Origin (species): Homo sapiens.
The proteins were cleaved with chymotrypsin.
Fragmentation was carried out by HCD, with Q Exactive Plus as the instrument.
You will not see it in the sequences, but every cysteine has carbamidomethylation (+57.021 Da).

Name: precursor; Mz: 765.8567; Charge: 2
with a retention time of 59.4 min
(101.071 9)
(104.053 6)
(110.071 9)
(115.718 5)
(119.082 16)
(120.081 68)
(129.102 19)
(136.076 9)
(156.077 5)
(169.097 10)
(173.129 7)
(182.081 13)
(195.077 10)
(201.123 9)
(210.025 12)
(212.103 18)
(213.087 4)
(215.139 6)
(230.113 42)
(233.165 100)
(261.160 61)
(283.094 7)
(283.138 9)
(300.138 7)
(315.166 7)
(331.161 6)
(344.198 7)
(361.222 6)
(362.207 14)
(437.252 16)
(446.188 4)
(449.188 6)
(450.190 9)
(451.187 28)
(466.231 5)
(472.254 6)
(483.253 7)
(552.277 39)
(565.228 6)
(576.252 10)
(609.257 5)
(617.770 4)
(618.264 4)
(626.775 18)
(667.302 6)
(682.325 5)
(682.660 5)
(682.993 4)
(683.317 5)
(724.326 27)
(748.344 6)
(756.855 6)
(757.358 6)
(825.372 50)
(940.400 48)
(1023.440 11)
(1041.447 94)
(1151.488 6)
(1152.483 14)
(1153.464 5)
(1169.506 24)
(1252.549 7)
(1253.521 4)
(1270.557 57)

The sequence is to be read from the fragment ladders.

The precursor at m/z 765.8567, charge 2+, has a neutral mass of 1529.699 Da.

y series, read from the C-terminus, starting from water plus a proton (19.018):
y1 182.081: +163.063 = Y
y3 437.252: +255.171 = a gap that could be R + V
y4 552.277: +115.025 = D
y5 667.302: +115.025 = D
y6 724.326: +57.024 = G
y7 825.372: +101.046 = T
y8 940.400: +115.028 = D
y9 1041.447: +101.047 = T
y10 1169.506: +128.059 = Q
y11 1270.557: +101.051 = T
From: last y ion; to: whole peptide (MH+); difference: 260.15 = a gap that could be F + L/I

b ladder as read from the N-terminus, with a proton (1.007) as the base:
b2 261.160: +260.153 = a gap that could be F + L/I
b3 362.207: +101.047 = T

What the steps support is [gap 260.153]TQTDTGDD[gap 255.171]Y; they leave the rest open.

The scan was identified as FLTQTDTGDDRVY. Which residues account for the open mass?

The gap of 260.153 is FL, calculated 260.152.
The gap of 255.171 is RV, calculated 255.170.
Total: 1529.700 Da calculated, 1529.699 Da from the precursor.

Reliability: very strong
Peak labels: 182.08 y1; 437.25 y3; 552.28 y4; 667.30 y5; 724.33 y6; 825.37 y7; 940.40 y8; 1041.45 y9; 1169.51 y10; 1270.56 y11; 261.16 b2; 362.21 b3; 1023.44 y9-H2O; 1151.49 y10-H2O; 1152.48 y10-NH3; 576.25 y10-H2O++; 1252.55 y11-H2O; 1253.52 y11-NH3; 626.78 y11-H2O++; 683.32 y12-H2O++; 344.20 b3-H2O; 472.25 b4-H2O; 233.17 a2; 756.86 p-H2O++; 212.10 int TQ-H2O; 215.14 int LT; 230.11 int TQ; 331.16 int TQT; 446.19 int TQTD; 101.07 imm(Q); 120.08 imm(F); 136.08 imm(Y); 757.36 p-H2O++ M+1